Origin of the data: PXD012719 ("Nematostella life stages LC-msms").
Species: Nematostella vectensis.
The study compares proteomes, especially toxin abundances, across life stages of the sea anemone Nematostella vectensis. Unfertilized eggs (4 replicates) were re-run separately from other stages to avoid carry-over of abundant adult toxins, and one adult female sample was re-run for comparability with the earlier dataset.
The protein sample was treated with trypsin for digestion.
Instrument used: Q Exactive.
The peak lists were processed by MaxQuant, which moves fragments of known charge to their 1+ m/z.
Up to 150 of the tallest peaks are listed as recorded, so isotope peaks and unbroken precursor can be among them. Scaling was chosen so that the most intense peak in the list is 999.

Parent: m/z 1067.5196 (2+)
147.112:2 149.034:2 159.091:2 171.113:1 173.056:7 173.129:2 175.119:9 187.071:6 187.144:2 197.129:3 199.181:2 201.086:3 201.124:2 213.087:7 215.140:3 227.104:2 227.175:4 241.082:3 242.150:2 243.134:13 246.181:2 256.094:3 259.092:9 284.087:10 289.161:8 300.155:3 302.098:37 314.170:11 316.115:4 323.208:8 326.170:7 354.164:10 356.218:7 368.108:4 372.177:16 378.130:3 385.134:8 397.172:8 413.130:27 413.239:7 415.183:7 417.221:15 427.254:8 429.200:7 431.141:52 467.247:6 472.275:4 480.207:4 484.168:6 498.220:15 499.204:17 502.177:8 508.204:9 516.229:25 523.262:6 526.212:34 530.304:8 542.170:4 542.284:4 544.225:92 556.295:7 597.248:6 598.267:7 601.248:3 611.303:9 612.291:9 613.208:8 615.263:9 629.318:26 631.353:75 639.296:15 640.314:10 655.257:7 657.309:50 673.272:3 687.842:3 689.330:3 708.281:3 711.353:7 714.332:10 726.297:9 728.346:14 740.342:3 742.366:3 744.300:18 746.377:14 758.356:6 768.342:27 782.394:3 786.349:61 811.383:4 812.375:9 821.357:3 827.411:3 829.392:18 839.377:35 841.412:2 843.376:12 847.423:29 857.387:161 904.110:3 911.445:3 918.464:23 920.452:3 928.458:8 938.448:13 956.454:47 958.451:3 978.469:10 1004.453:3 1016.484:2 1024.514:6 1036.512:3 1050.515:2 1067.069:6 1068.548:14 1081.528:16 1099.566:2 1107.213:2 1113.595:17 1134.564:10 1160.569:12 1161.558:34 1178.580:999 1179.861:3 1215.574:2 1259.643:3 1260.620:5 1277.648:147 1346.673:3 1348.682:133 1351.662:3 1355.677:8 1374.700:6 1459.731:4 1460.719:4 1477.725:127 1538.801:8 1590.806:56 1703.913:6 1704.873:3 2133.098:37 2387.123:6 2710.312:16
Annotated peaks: 175.119 [y1], 289.161 [y2], 417.221 [y3], 530.304 [y4], 631.353 [y5], 746.377 [y6], 847.423 [y7], 918.464 [y8], 1081.528 [y9], 1178.580 [y10], 1277.648 [y11], 1348.682 [y12], 1477.725 [y13], 1590.806 [y14], 173.056 [b2], 302.098 [b3], 431.141 [b4], 544.225 [b5], 657.309 [b6], 786.349 [b7], 857.387 [b8], 956.454 [b9], 1160.569 [y10-18], 1161.558 [y10-17], 1259.643 [y11-18], 1260.620 [y11-17], 284.087 [b3-18], 413.130 [b4-18], 526.212 [b5-18], 639.296 [b6-18], 768.342 [b7-18], 839.377 [b8-18], 938.448 [b9-18], 516.229 [a5], 629.318 [a6], 758.356 [a7], 829.392 [a8], 928.458 [a9], 171.113 [AV internal], 187.071 [GE internal], 187.144 [TI-28 internal], 197.129 [VP internal], 199.181 [LL-28 internal], 201.086 [EA internal], 215.140 [TI internal], 227.175 [LL internal], 241.082 [EE-18 internal], 242.150 [IQ internal], 243.134 [EL internal], 259.092 [EE internal], 300.155 [EAV internal], 314.170 [LEA internal], 316.115 [GEE internal], 354.164 [EEL-18 internal], 356.218 [ELL internal], 372.177 [EEL internal], 413.239 [LEAV internal], 427.254 [LLEA internal], 429.200 [GEEL internal]
Suggested sequence: N(+0.98)GEELLEAVPYATDTIQNR [secure, 99%]
Modifications: deamidation on N1
Precursor mass error: +1.0 ppm
Explained intensity: 83%
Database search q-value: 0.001
Taxon: Nematostella vectensis
Measured neutral mass: 2133.025 Da
Residues the ladder does not order: N1-G2